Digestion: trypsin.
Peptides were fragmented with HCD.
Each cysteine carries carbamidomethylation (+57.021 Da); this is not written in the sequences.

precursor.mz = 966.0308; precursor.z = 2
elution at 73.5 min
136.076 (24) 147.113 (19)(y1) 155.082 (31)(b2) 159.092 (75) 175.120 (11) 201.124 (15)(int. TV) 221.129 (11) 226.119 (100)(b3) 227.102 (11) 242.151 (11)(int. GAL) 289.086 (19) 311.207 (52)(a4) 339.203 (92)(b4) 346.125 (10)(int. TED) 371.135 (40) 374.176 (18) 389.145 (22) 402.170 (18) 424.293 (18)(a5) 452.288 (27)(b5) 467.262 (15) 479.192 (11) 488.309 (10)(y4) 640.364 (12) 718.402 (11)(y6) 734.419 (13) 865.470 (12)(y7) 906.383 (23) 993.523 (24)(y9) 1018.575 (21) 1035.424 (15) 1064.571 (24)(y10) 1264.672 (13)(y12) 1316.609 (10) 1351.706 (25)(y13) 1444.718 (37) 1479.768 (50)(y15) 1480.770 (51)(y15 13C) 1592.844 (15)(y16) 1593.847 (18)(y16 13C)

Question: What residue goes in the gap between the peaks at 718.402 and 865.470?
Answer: The observed gap, 147.068, agrees with the residue mass of phenylalanine (F), 147.068.

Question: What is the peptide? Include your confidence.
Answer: PGALIGASTVAGAFTEDIIK (high)

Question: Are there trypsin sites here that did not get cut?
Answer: No missed sites.